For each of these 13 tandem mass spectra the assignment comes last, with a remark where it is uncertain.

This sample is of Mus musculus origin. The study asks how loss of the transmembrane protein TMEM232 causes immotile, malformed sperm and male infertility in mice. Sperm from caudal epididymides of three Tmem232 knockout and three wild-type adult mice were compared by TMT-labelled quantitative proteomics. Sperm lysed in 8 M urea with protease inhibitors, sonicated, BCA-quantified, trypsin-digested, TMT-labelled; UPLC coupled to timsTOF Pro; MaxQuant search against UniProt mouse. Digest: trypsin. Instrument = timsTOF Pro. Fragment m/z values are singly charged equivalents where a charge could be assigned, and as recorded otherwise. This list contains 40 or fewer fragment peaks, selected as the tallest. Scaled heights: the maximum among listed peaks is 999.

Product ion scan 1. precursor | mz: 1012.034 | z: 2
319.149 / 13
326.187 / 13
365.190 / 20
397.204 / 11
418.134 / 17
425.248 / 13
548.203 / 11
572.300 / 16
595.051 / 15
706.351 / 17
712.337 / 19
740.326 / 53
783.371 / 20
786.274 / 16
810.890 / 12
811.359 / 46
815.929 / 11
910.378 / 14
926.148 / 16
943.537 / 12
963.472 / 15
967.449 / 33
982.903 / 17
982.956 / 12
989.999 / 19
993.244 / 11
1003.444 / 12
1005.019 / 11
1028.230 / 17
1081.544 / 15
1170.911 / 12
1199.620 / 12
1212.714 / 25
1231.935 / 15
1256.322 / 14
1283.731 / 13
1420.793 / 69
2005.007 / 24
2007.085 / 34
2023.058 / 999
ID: GTLSDEHAGVISVLAQQAAR
Confidence in the match: 90%
Source protein: Ragulator complex protein LAMTOR5 (Lamtor5, Q9D1L9)
Ion assignments: 740.326 (b(7)), 811.359 (b(8)), 943.537 (y(9)), 967.449 (b(10)), 1212.714 (y(12)), 1283.731 (y(13)), 1420.793 (y(14)), 2023.058 (parent)

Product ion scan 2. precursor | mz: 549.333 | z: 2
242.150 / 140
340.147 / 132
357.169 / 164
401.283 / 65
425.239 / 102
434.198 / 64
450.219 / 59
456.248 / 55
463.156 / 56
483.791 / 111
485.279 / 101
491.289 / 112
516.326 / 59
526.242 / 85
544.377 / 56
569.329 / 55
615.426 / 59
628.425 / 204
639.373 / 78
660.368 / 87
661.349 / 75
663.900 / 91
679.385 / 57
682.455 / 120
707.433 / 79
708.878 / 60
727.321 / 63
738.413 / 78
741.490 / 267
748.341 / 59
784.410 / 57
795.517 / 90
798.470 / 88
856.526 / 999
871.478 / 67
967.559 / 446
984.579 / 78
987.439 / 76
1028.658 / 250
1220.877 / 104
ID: LQDIINILR
Confidence in the match: 99%
Source protein: Probable E3 ubiquitin-protein ligase TRIML1 (Triml1, Q8BVP1)
Ion assignments: 242.150 (b(2)), 340.147 (b(3)-NH3), 401.283 (y(3)), 483.791 (y(8)-H2O 2+), 628.425 (y(5)), 679.385 (b(6)-H2O), 741.490 (y(6)), 856.526 (y(7)), 967.559 (y(8)-NH3), 984.579 (y(8))

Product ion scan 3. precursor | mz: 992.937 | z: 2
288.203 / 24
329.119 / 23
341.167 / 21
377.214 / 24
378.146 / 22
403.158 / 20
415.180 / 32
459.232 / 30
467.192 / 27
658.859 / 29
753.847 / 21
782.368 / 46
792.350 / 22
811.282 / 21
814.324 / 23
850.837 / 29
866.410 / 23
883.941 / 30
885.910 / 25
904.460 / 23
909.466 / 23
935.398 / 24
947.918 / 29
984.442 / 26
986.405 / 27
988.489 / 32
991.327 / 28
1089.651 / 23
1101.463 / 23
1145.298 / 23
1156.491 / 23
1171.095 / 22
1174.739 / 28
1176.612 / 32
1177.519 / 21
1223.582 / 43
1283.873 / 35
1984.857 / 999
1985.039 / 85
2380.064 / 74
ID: PAC(+57.02)C(+57.02)SWNDVLQYETNK
Confidence in the match: 60%
Other candidates: anything else (40%)
Ion assignments: 782.368 (y(6)), 935.398 (y(15)-H2O 2+), 991.327 (b(8)), 1223.582 (y(10)), 1984.857 (parent)

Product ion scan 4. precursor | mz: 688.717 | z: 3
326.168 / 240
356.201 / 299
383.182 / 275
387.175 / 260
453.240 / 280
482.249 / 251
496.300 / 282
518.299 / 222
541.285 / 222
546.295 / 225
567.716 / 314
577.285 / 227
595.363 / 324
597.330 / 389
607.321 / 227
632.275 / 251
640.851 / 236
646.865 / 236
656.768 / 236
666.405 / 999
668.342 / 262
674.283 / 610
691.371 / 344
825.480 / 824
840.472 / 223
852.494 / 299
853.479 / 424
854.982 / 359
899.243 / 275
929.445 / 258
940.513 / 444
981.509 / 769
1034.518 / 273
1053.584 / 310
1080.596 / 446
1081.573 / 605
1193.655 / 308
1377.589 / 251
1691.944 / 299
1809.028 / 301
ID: AANVTLLTSLVEGEAVHLAR
Confidence in the match: 90%
Ion assignments: 482.249 (y(9)-H2O 2+), 496.300 (y(4)), 595.363 (y(5)), 597.330 (y(11) 2+), 640.851 (y(12) 2+), 666.405 (y(6)), 691.371 (y(13) 2+), 853.479 (b(9)-H2O), 854.982 (y(16) 2+), 981.509 (y(9)), 1080.596 (y(10)), 1193.655 (y(11)), 1691.944 (y(16)-NH3)

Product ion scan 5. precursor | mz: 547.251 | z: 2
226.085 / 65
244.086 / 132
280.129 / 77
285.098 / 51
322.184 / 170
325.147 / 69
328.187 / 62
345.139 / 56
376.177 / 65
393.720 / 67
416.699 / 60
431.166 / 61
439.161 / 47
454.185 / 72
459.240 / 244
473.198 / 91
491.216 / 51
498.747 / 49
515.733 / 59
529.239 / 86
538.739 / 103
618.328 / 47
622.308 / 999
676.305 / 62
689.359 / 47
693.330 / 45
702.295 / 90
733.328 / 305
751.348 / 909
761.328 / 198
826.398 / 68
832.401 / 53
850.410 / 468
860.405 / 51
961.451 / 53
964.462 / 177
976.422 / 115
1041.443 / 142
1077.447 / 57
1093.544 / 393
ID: ENVEYHFR
Confidence in the match: 99%
Source protein: Titin (Ttn, A2ASS6)
Ion assignments: 226.085 (b(2)-H2O), 244.086 (b(2)), 322.184 (y(2)), 325.147 (b(3)-H2O), 376.177 (y(5) 2+), 416.699 (y(6)-H2O 2+), 454.185 (b(4)-H2O), 459.240 (y(3)), 529.239 (internal VEYH), 538.739 (parent-NH3 2+), 622.308 (y(4)), 733.328 (y(5)-H2O), 751.348 (y(5)), 832.401 (y(6)-H2O), 850.410 (y(6)), 964.462 (y(7))

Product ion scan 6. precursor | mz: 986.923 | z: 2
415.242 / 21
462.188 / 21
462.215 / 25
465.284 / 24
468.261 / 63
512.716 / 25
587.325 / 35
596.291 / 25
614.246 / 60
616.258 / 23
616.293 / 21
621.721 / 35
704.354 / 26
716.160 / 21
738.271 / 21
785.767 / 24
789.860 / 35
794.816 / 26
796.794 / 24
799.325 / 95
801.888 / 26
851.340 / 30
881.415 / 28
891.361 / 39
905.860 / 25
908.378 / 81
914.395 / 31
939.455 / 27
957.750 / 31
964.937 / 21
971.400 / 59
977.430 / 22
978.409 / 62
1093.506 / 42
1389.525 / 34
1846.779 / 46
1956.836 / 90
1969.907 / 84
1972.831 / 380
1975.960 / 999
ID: GTLGGVTEC(+57.02)QGNGQC(+57.02)FC(+57.02)K
Confidence in the match: 60%
Other candidates: anything else (40%)
Ion assignments: 614.246 (y(4)), 799.325 (y(6)), 851.340 (y(15) 2+), 978.409 (parent-NH3 2+), 1972.831 (parent)

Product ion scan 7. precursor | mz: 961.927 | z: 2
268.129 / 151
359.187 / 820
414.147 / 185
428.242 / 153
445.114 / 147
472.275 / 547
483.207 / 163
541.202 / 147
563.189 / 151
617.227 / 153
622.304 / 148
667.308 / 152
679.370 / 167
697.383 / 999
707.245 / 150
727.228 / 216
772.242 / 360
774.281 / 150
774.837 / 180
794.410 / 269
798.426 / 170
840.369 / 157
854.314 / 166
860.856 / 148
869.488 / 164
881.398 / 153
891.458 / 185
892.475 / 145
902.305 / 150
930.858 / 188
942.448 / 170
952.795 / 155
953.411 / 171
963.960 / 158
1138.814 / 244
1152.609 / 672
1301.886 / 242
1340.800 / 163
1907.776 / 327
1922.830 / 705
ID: GSMTM(+15.99)SC(+57.02)PWATPQLPDK
Confidence in the match: 65%
Other candidates: GSM(+15.99)TMSC(+57.02)PWATPQLPDK (25%)
The doubt is over which residue is modified.
Source protein: Monofunctional C1-tetrahydrofolate synthase, mitochondrial (Mthfd1l, Q3V3R1)
Ion assignments (best match): 359.187 (y(3)), 472.275 (y(4)), 679.370 (y(6)-H2O), 697.383 (y(6)), 707.245 (b(7)-CH4SO), 798.426 (y(7)), 869.488 (y(8)), 881.398 (y(15)-NH3 2+), 953.411 (parent-NH3 2+), 1152.609 (y(10)), 1922.830 (parent)

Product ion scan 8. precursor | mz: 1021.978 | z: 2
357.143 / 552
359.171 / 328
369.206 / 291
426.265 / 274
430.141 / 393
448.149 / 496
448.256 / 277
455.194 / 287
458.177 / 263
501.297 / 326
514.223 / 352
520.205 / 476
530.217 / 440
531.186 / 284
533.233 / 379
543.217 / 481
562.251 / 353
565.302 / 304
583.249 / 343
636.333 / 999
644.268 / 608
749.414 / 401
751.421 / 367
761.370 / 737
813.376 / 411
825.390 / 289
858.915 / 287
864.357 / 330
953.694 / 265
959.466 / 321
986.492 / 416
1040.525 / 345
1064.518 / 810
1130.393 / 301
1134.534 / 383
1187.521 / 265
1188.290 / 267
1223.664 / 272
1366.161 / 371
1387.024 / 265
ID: ADC(+57.02)TITMADSDLLALM(+15.99)TGK
Confidence in the match: 90%
Source protein: Sterol carrier protein 2 (Scp2, P32020)
Ion assignments: 430.141 (b(4)-H2O), 448.149 (b(4)), 543.217 (b(5)-H2O), 565.302 (y(5)), 636.333 (y(6)), 644.268 (b(6)-H2O), 749.414 (y(7)), 864.357 (b(8))

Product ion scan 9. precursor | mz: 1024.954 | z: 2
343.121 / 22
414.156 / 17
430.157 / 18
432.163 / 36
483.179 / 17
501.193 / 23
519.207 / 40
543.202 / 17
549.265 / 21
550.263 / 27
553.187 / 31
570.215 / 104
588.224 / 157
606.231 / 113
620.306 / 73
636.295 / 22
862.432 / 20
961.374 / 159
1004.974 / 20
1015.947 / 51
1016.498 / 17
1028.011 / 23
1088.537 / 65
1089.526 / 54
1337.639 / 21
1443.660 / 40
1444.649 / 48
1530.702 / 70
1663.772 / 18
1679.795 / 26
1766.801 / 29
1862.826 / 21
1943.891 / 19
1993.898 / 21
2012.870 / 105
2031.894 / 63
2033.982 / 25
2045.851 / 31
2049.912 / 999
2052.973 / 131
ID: GESSASSPEEPEEIAC(+57.02)LEK
Confidence in the match: 90%
Source protein: A-kinase anchor protein 12 (Akap12, Q9WTQ5)
Ion assignments: 343.121 (b(4)-H2O), 414.156 (b(5)-H2O), 501.193 (b(6)-H2O), 519.207 (b(6)), 549.265 (y(4)), 588.224 (b(7)-H2O), 606.231 (b(7)), 620.306 (y(5)), 862.432 (y(7)), 961.374 (b(10)), 1015.947 (parent-H2O 2+), 1088.537 (y(9)), 1443.660 (y(12)), 1530.702 (y(13)), 1862.826 (y(17))

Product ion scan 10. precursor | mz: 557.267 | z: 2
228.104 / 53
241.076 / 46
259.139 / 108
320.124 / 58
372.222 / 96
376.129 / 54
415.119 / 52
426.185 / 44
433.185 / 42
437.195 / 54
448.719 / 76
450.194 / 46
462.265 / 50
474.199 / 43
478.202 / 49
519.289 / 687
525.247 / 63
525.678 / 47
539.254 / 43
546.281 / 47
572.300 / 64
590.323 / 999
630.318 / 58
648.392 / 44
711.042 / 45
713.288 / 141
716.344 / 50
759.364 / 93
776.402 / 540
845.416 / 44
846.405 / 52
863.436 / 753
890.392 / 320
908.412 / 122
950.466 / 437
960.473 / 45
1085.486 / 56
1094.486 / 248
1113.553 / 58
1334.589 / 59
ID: YSSWAGSVTR
Confidence in the match: 99%
Source protein: Complement component C7 (C7, D3YXF5)
Ion assignments: 259.139 (y(2)-NH3), 320.124 (b(3)-H2O), 462.265 (y(4)), 519.289 (y(5)), 590.323 (y(6)), 776.402 (y(7)), 845.416 (y(8)-H2O), 846.405 (y(8)-NH3), 863.436 (y(8)), 950.466 (y(9))

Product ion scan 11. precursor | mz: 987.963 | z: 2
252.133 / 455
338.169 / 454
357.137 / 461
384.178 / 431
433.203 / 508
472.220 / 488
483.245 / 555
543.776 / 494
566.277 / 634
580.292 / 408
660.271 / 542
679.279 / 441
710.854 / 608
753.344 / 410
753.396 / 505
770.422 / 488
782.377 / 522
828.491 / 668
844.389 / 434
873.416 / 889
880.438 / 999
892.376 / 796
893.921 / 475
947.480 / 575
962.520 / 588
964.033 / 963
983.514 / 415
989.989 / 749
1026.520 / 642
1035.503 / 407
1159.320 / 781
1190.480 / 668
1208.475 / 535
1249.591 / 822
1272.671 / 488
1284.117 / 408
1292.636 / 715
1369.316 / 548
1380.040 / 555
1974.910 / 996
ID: GGSPLATALEWVNC(+57.02)SC(+57.02)PR
Confidence in the match: 60%
Other candidates: anything else (40%)
Ion assignments: 892.376 (y(7)), 1190.480 (y(9)-NH3), 1974.910 (parent)

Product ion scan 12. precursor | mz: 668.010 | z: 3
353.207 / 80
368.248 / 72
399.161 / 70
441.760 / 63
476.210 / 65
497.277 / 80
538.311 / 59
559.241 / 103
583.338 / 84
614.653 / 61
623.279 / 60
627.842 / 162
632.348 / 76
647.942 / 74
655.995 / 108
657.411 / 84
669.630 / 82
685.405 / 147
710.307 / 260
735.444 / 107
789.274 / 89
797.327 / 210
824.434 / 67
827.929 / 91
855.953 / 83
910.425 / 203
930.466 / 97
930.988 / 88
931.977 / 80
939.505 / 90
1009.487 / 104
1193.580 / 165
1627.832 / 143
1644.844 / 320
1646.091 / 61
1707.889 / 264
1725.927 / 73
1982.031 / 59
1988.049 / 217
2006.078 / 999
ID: AASGAPLRPATVLGTM(+15.99)EMGR
Confidence in the match: 55%
Other candidates: AASGAPLRPATVLGTMEM(+15.99)GR (35%)
The doubt is over which residue is modified.
Source protein: Aflatoxin B1 aldehyde reductase member 2 (Akr7a2, Q8CG76)
Ion assignments (best match): 399.161 (y(7) 2+), 497.277 (b(11) 2+), 797.327 (y(7)), 910.425 (y(8)), 930.466 (y(18) 2+), 1009.487 (y(9)), 1627.832 (y(15)-NH3), 1644.844 (y(15))

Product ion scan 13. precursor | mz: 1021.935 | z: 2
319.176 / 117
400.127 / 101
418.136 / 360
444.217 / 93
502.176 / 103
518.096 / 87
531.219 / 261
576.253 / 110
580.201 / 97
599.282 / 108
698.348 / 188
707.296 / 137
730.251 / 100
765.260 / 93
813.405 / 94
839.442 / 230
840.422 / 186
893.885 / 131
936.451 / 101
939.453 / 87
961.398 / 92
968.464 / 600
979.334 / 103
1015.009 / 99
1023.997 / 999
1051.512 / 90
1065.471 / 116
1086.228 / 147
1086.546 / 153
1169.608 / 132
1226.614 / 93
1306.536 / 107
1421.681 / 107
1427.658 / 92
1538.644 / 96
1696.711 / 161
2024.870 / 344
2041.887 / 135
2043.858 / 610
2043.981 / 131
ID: SDSDLLTC(+57.02)SPTEDATMGSR
Confidence in the match: 60%
Other candidates: anything else (40%)
Ion assignments: 319.176 (y(3)), 576.253 (y(11) 2+), 961.398 (b(9)-H2O), 1306.536 (b(12))